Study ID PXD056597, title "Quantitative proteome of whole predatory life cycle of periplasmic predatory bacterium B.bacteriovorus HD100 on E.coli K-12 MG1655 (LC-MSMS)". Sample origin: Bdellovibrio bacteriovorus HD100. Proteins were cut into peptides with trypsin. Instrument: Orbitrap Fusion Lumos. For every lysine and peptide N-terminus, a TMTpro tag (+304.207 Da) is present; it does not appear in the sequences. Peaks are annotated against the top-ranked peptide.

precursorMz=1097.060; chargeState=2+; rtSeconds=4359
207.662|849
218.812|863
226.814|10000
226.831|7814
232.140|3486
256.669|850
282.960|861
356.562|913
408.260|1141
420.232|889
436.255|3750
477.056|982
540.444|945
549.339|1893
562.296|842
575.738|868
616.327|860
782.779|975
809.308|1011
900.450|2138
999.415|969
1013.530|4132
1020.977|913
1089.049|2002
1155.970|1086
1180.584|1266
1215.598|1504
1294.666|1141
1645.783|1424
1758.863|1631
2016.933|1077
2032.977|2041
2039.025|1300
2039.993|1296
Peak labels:
232.140 → y2+ +GR
900.450 → y9+
1013.530 → y10+ +L
1215.598 → y12+ +SD
436.255 → b1+ +M
549.339 → b2+ +L
1180.584 → b8+
408.260 → a1+
Assignment: MLSNVESDLPNATVADGR (0.90)
Elemental formula: C85[13C]7H154N24[15N]2O33S | Calculated monoisotopic mass: 2192.1068 Da | Protein match: Putative Flp pilus-assembly TadG-like N-terminal domain-containing protein (Bd0148, Q6MRD9) | Taxon: Bdellovibrio bacteriovorus | Measured neutral mass: 2192.105 Da